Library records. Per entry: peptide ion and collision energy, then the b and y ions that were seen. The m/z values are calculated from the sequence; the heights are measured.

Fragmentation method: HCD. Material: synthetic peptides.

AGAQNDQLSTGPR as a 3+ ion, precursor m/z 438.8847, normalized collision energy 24
(129.066,27%) "b2";(175.119,7%) "y1";(200.103,33%) "b3";(272.172,10%) "y2";(328.162,23%) "b4";(329.193,19%) "y3"
(430.241,27%) "y4";(442.204,18%) "b5";(517.273,66%) "y5";(557.231,25%) "b6";(630.357,19%) "y6";(685.290,100%) "b7"

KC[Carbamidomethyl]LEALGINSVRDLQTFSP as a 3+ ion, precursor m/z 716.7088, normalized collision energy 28
(116.071,100%) "y1";(203.103,75%) "y2";(289.133,3%) "b2";(350.171,3%) "y3";(500.268,3%) "b9++";(575.299,3%) "y10++"
(602.297,13%) "b5";(671.369,4%) "b12++";(715.381,17%) "b6";(728.882,7%) "b13++";(772.402,15%) "b7";(785.424,24%) "b14++"
(849.454,46%) "b15++";(885.486,7%) "b8";(899.978,57%) "b16++";(973.512,39%) "b17++";(1017.028,45%) "b18++"

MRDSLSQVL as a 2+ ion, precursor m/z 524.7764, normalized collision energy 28
(132.102,48%) "y1";(231.170,13%) "y2";(288.149,5%) "b2";(302.150,2%) "b5++";(345.666,5%) "b6++";(409.695,8%) "b7++"
(459.229,6%) "b8++";(490.208,2%) "b4";(603.292,11%) "b5";(690.324,8%) "b6";(818.383,80%) "b7";(917.451,100%) "b8"